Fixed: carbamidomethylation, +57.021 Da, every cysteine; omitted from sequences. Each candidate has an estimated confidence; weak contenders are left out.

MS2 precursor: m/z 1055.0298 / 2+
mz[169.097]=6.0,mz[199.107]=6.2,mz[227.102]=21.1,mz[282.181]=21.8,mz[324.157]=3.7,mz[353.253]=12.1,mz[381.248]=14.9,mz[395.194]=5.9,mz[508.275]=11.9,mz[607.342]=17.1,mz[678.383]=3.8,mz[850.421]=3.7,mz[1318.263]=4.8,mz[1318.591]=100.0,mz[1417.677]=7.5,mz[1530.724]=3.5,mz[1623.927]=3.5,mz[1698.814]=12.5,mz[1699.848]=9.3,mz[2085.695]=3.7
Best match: ALPEPALVPEVAEWSDTER, strong
Modifications: none
Monoisotopic mass: 2108.0426 Da
Error: +1.2 ppm
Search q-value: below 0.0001
Species: Amycolatopsis mediterranei
Residues whose order the peaks leave open: A1-P3, P9-R19
Peaks accounted for: 1318.591 -> y11, 282.181 -> b3, 227.102 -> internal PE, 607.342 -> internal PEPALV, 381.248 -> internal PALV, 1698.814 -> y15, 508.275 -> b5, 1417.677 -> y12, 199.107 -> internal PE-CO, 169.097 -> internal PA, 395.194 -> internal PEPA, 324.157 -> internal PEP, 1530.724 -> y13

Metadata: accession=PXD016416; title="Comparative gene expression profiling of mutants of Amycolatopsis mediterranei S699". Taxonomy: Amycolatopsis mediterranei S699. Digestion of the proteins employed trypsin. The data come from Q Exactive.